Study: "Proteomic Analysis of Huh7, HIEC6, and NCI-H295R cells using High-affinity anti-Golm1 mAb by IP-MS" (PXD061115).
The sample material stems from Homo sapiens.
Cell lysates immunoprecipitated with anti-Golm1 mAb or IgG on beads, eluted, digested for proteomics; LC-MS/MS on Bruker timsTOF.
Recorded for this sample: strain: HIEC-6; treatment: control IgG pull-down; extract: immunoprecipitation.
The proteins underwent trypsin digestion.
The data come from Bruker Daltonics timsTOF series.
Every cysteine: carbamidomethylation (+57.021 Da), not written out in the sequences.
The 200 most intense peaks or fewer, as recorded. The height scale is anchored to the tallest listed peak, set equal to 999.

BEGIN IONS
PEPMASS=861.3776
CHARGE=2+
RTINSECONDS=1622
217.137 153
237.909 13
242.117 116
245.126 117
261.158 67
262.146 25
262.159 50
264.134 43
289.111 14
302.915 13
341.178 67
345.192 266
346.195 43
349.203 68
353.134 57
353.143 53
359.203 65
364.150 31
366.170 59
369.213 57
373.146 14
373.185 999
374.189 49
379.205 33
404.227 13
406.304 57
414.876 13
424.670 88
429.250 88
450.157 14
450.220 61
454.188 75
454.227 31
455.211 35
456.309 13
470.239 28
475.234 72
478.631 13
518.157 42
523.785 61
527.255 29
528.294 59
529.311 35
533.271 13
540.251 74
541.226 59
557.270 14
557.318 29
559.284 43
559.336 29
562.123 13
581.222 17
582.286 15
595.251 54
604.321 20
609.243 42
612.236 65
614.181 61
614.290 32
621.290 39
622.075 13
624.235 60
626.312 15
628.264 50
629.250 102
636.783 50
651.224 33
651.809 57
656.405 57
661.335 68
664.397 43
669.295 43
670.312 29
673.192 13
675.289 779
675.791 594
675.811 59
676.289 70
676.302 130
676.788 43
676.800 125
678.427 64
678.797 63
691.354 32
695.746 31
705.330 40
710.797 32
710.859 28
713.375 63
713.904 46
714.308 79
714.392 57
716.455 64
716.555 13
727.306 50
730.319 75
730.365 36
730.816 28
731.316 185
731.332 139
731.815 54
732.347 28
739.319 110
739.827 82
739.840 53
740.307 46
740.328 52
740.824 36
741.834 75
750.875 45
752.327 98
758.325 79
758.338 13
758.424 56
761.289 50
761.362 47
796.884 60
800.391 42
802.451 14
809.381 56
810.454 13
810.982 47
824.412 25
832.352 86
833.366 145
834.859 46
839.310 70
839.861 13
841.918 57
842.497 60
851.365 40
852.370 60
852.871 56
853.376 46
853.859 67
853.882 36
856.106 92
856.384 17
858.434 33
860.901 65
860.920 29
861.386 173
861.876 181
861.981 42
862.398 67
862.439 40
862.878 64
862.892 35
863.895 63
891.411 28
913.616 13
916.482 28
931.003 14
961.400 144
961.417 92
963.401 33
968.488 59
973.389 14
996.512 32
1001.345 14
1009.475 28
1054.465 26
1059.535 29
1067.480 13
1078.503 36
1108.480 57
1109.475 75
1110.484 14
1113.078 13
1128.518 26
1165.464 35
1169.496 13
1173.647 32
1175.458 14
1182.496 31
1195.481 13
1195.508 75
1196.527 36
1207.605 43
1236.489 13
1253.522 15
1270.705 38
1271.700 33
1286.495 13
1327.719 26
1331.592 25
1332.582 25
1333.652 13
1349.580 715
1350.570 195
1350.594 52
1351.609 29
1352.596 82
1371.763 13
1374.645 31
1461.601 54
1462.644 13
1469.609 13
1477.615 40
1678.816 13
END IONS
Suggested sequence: [Delta:H(2)C(2)]-FAQPGSFEYEYAMR
P(correct): 0.85
Mods: an acetaldehyde adduct on the N-terminus; Precursor error: -8.6 ppm; Backbone bonds with an ion: 9 of 13; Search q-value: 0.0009; Organism: Homo sapiens; Precursor neutral mass: 1720.741 Da; Residues whose order the peaks leave open: F1-A2, Y11-R14
Fragment matches:
  540.251 y(4)
  669.295 y(5)
  832.352 y(6)
  961.417 y(7)
  1108.480 y(8)
  1195.508 y(9)
  1349.580 y(11)
  675.289 y(11)++
  1477.615 y(12)
  739.319 y(12)++
  245.126 b(2)
  373.185 b(3)
  470.239 b(4)
  527.255 b(5)
  614.290 b(6)
  761.362 b(7)
  1182.496 b(10)
  730.319 y(12)-H2O++
  1165.464 b(10)-NH3
  217.137 a(2)
  345.192 a(3)
  852.370 precursor-H2O++
  364.150 internal-SFE
  346.195 a(3) isotope
  374.189 b(3) isotope
  675.791 y(11)++ isotope
  676.289 y(11)++ 2nd isotope
  676.788 y(11)++ 3rd isotope
  730.816 y(12)-H2O++ isotope
  739.827 y(12)++ isotope
  740.328 y(12)++ 2nd isotope
  740.824 y(12)++ 3rd isotope
  852.871 precursor-H2O++ isotope
  853.376 precursor-H2O++ 2nd isotope
  853.882 precursor-H2O++ 3rd isotope
  1109.475 y(8) isotope
  1110.484 y(8) 2nd isotope
  1350.594 y(11) isotope
  1351.609 y(11) 2nd isotope